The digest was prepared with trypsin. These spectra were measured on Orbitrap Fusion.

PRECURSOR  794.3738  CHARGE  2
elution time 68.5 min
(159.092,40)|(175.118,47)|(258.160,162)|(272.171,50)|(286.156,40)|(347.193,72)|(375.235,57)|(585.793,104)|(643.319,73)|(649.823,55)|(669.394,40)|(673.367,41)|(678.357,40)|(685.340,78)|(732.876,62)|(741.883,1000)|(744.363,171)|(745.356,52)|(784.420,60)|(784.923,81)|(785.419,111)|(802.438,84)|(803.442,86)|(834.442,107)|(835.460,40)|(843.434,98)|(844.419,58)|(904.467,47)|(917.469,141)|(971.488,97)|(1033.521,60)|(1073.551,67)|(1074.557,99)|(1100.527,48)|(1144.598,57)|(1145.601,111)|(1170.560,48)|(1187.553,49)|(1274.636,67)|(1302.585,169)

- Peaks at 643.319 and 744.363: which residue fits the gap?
  Spacing 101.044 -> threonine (T), residue mass 101.048.

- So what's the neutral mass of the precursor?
  Result 1586.733 Da; calc: (m/z − 1.00728) × 2.

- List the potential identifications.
  WVDSEQVTGENAPR 99%

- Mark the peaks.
  744.363 (y7), 1302.585 (y12), 258.160 (a2), 843.434 (y8), 971.488 (y9), 643.319 (y6), 272.171 (y2), 1187.553 (y11), 1100.527 (y10), 175.118 (y1), 286.156 (b2), 159.092 (imm(W))

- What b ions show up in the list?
  b2.